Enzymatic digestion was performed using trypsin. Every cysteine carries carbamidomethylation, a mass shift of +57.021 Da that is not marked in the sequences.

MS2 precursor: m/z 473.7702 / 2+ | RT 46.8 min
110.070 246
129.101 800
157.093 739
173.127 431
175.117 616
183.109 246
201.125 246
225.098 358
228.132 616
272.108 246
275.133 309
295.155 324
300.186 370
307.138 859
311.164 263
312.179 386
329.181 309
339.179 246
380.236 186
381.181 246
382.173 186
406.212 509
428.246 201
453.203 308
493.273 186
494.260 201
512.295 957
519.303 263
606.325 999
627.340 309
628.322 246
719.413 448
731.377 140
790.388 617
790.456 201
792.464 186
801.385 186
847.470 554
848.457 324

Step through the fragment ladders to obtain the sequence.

The precursor ion at m/z 473.7702 carries charge 2+, so its neutral mass is 945.526 Da.

y ladder, read from the C-terminal end, beginning with water plus a proton (19.018):
y2 307.138: +288.120 = a mass that would fit C(+57.02) + K
y3 406.212: +99.074 = V
y4 519.303: +113.091 = L/I
y5 606.325: +87.022 = S
y6 719.413: +113.088 = L/I
y7 790.456: +71.043 = A
y8 847.470: +57.014 = G
MH+ exceeds the last y ion by 99.06, corresponding to V

We read the b series from the N-terminus, starting from a proton (1.007):
b ion 228.132: +227.125 = a mass that would fit A + R, or L/I + N, or Q + V
b ion 428.246: +200.114 = a mass that would fit L/I + S, or T + V

Sequence with mass gaps: VGALSLV[gap 288.120]. Mass does not tell L from I, so L stands for either.

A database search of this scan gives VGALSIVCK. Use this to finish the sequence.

C[Carbamidomethyl]K weighs 288.126, for the gap of 288.120.
The whole peptide comes to 945.532 Da, against 945.526 measured.

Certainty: 0.99
Peaks accounted for:
ion	m/z
y2	307.138
y3	406.212
y4	519.303
y5	606.325
y6	719.413
y7	790.456
y8	847.470
b3	228.132
b5	428.246
y5-NH3^2+	295.155
a2	129.101
int. GALS	329.181